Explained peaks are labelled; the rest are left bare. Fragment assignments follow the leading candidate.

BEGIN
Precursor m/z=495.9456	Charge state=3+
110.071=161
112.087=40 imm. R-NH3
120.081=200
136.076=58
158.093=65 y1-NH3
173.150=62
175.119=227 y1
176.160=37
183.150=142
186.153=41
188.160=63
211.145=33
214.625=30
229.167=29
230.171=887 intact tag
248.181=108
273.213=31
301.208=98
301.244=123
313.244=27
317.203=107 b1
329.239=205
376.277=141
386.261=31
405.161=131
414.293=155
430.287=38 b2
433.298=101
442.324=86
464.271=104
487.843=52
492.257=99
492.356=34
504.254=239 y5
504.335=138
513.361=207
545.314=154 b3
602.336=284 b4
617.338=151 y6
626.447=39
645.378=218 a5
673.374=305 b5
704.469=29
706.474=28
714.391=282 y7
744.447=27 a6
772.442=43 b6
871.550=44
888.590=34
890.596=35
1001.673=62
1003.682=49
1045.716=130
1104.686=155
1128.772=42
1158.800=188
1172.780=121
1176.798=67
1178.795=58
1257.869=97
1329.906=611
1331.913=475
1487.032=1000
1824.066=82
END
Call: [+229.1629]-SLN[+0.9840]GAVPLGSNAR (confidence 99%)
Chemical formula: C60[13C]4H109N18[15N]O21
Theoretical neutral mass: 1484.8150 Da
Precursor mass error: -0.0 ppm
Intensity explained: 34%
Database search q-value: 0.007
Source protein: Activity-dependent neuroprotector homeobox protein (ADNP, Q9H2P0)
Residues: 204-216
Organism: Homo sapiens
Residues whose order the peaks leave open: G9-A12

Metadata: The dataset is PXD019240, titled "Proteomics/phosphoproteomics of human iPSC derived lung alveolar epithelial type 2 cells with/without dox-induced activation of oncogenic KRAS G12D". Sample: Homo sapiens. The sample: strain: iPSC line with NKX2-1 GFP and SFTPC tdTomato reporters; material: iPSC-derived alveolar epithelial type 2 cells; genotype: doxycycline-inducible KRAS G12D in AAVS1; extract: whole proteome; tmt mix: doxycycline vs vehicle. The enzyme used for digestion was trypsin. The experiment used Q Exactive HF-X as its mass spectrometer. The software merged each recognised isotope cluster into one peak at charge 1.